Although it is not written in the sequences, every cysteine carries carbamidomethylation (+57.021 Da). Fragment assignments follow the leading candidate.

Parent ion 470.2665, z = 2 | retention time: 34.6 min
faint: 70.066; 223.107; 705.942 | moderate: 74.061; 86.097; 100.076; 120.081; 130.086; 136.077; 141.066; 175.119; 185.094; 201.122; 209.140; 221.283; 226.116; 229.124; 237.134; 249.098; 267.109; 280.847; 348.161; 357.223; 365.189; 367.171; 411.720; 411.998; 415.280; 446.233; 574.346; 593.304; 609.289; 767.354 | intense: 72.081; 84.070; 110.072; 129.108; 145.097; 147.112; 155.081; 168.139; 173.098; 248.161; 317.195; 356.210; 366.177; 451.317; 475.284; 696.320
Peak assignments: 147.112: y(1) +K, 248.161: y(2) +T, 475.284: y(5) +GAV, 574.346: y(6) +V, 356.210: y(7)^2 +H, 366.177: b(3) +VEH, 593.304: b(6) +VGA, 130.086: y(1)-17, 411.720: y(8)-18^2, 348.161: b(3)-18, 201.122: a(2), 365.189: int. HVGA, 72.081: imm. V, 74.061: imm. T, 110.072: imm. H
Match: VEHVGAVTK, probability 0.99
Calculated monoisotopic mass: 938.5185 Da | Mass error: -0.1 ppm | Share of listed intensity explained: 37% | Bonds covered: 6 of 8 | Source protein: UDP-N-acetylglucosamine--N-acetylmuramyl-(pentapeptide) pyrophosphoryl-undecaprenol N-acetylglucosamine transferase (murG, Q04LK0) | Residues: 155-163 | Protein's organism: Streptococcus pneumoniae

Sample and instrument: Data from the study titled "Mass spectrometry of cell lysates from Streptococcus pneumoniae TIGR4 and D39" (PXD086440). Species listed for the study: Streptococcus pneumoniae TIGR4 and Streptococcus pneumoniae D39. Protein cleavage by trypsin. Analysis was carried out on Q Exactive HF.